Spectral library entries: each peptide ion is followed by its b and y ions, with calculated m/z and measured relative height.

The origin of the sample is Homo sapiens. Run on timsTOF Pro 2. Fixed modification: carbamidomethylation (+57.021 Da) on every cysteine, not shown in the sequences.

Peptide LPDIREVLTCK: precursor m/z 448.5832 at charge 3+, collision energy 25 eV
408.191	40	y3
509.789	84	y8++
521.275	34	y4
567.303	62	y9++
595.356	34	b5
615.829	100	y10++
620.344	24	y5
823.467	41	b7

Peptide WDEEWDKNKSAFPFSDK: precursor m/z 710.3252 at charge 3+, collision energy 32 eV
302.114	91	b2
406.203	40	y7++
449.719	87	y8++
496.240	28	y4
513.766	32	y9++
560.199	68	b4
593.293	67	y5
616.273	38	b9++
659.789	75	b10++
692.349	66	y12++
740.361	37	y6
746.278	32	b5
768.841	100	b12++
785.388	91	y13++
811.398	34	y7
849.910	68	y14++
898.430	35	y8
914.431	75	y15++
971.945	58	y16++
989.400	41	b7
991.931	46	b16++
1140.568	31	y10

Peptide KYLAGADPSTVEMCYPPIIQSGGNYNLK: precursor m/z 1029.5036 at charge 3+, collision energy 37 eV
374.240	46	y3
547.285	46	y10++
616.812	55	b12++
682.332	44	b13++
700.880	100	y13++
719.372	58	b7
762.347	35	b14++
765.389	47	y7
782.412	20	y14++
843.879	41	b15++
852.421	65	y8
892.405	44	b16++
980.480	19	y9
997.474	50	b18++
1042.003	45	y18++
1054.016	28	b19++
1093.564	9	y10
1118.045	43	b20++
1190.072	42	b22++
1206.648	8	y11
1303.700	32	y12
1400.753	8	y13
1523.687	17	b14
1563.817	30	y14
1686.750	10	b15

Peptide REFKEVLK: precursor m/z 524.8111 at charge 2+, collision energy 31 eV
286.151	57	b2
359.265	44	y3
433.219	65	b3
561.314	34	b4
690.357	33	b5
763.471	44	y6
789.425	100	b6
892.514	40	y7
902.509	46	b7

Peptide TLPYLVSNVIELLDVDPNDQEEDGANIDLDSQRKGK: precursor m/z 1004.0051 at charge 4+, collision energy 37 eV
215.139	22	b2
475.255	15	b4
588.339	16	b5
687.408	36	b6
701.376	26	y13++
703.421	23	y6
774.440	15	b7
888.483	17	b8
931.532	20	y8
951.961	55	y17++
1100.635	6	b10
1115.023	30	y20++
1159.643	26	y10
1172.536	100	y21++
1222.070	35	y22++
1229.678	26	b11
1279.584	22	y23++
1336.126	23	y24++
1457.189	39	y26++

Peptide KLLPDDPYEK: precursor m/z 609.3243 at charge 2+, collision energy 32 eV
355.270	100	b3
452.323	5	b4
536.271	61	y4
651.298	29	y5
682.377	60	b6
779.430	35	b7
863.378	70	y7
942.493	16	b8
976.462	46	y8
1089.546	21	y9

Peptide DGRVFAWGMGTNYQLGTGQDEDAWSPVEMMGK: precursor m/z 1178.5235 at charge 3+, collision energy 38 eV
335.175	35	y3
428.225	56	b4
466.215	17	y4
575.294	66	b5
595.258	42	y5
646.331	55	b6
791.379	38	y7
792.357	62	b14++
832.410	19	b7
848.899	62	b15++
878.411	52	y8
889.432	5	b8
890.879	73	y16++
919.390	51	y17++
927.933	46	b17++
975.932	47	y18++
1020.472	26	b9
1039.962	69	y19++
1064.490	47	y9
1121.493	64	y20++
1135.527	36	y10
1178.515	100	y21++
1178.541	98	b11
1235.540	57	b23++
1292.584	31	b12
1328.580	54	b24++
1470.156	38	b27++
1480.138	36	y27++

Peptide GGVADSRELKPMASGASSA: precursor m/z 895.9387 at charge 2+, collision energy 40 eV
479.210	51	y6
550.247	98	y7
778.340	69	y9
885.442	100	b9
906.435	67	y10
1013.537	69	b10
1110.590	40	b11
1456.721	46	b15

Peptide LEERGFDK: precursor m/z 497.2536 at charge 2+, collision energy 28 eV
262.140	64	y2
466.230	42	y4
528.278	43	b4
585.299	36	b5
622.331	27	y5
732.367	39	b6
751.373	100	y6
847.394	64	b7
880.416	22	y7